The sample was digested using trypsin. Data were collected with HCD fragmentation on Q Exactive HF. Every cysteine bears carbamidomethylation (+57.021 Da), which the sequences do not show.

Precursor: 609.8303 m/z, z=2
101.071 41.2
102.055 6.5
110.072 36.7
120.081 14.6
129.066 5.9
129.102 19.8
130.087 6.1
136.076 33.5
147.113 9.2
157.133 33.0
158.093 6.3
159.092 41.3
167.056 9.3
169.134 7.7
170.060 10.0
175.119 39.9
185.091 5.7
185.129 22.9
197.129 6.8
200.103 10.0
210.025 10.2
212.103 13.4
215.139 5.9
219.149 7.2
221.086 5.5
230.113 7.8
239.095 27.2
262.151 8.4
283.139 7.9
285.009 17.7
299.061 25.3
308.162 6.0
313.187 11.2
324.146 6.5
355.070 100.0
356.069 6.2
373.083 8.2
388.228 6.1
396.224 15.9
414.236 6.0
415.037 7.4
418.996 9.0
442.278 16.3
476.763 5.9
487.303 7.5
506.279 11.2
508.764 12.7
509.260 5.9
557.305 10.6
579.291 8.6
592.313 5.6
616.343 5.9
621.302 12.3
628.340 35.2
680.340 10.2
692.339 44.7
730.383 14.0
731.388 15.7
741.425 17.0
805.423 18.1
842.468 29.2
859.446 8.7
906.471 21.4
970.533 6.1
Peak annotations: 101.071 (immonium Q), 157.133 (a2+), 158.093 (y1-NH3+), 175.119 (y1+), 185.129 (b2+), 313.187 (b3+), 396.224 (b4-H2O+), 414.236 (b4+), 442.278 (y4-CH4SO+), 506.279 (y4+), 508.764 (y9-H2O++), 509.260 (y9-NH3++), 557.305 (y5-CH4SO+), 621.302 (y5+), 628.340 (y6-CH4SO+), 692.339 (y6+), 741.425 (y7-CH4SO+), 805.423 (y7+), 842.468 (y8-CH4SO+), 906.471 (y8+), 970.533 (y9-CH4SO+)
Candidate peptides:
1. LAQTIADM[Oxidation]ALR (99%)
Elemental formula: C51H91N15O17S
Theoretical neutral mass: 1217.6438 Da
Explained intensity: 41%
Cleavages seen: 7 of 10
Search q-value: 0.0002
Observed mass: 1217.646 Da
Order not shown by the fragments: L1-A2, M8-L10